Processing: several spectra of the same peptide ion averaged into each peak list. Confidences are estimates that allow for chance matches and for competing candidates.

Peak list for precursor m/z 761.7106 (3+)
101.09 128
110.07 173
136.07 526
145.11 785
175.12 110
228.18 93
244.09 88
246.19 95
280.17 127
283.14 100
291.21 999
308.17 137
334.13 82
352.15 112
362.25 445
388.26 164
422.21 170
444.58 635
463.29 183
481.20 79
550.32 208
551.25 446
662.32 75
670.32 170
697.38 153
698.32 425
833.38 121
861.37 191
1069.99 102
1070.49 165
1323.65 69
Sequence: [iTRAQ4plex]-YGGEFYVPRDEEFSTAK[iTRAQ4plex] - 99%
Elemental formula: C99[13C]6H151N23[15N]2O32
Protein match: Lipoxygenase 2, chloroplastic (LOX2, P38418)
Position in protein: 291-307
Protein's organism: Arabidopsis thaliana
Ions assigned: 136.07 [immonium Y]; 145.11 [whole tag]; 244.09 [internal GGE]; 280.17 [a(1)]; 291.21 [y(1)]; 308.17 [b(1)]; 334.13 [internal GEF]; 362.25 [y(2)]; 422.21 [b(3)]; 463.29 [y(3)]; 550.32 [y(4)]; 551.25 [b(4)]; 662.32 [y(10)++]; 670.32 [a(5)]; 697.38 [y(5)]; 698.32 [b(5)]; 833.38 [a(6)]; 861.37 [b(6)]; 1070.49 [y(8)]; 1323.65 [y(10)]

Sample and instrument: The biological material was derived from Arabidopsis thaliana. Fragmentation type: HCD.